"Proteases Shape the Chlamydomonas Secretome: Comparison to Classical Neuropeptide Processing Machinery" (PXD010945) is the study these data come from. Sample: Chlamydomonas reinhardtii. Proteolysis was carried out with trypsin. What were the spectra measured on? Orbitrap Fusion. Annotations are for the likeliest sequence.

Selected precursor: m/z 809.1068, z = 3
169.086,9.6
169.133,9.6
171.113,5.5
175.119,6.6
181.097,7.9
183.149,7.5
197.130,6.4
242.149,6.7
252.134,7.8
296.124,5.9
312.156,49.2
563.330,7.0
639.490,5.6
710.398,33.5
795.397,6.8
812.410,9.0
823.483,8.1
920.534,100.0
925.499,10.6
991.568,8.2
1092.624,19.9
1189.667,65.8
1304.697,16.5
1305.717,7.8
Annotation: [(175.119, "y1 +R"), (563.330, "y5"), (710.398, "y6 +F"), (823.483, "y7 +L"), (920.534, "y8 +P"), (991.568, "y9 +A"), (1092.624, "y10 +T"), (1189.667, "y11 +P"), (1304.697, "y12 +D"), (812.410, "b8"), (925.499, "b9 +L"), (795.397, "b8-NH3"), (169.133, "int PV-CO"), (171.113, "int LG"), (197.130, "int PV"), (242.149, "int LQ"), (312.156, "int PVD")]
Proposed sequence: EALQAELGLPVDPTAPLFAFIGR
Reliability: 99%
Chemical formula: C113H177N27O32
Calculated monoisotopic mass: 2424.3053 Da
Intensity explained: 88%
Cleavages seen: 11 of 22
Stretches of unproven order: E1-G8, P10-V11, A19-G22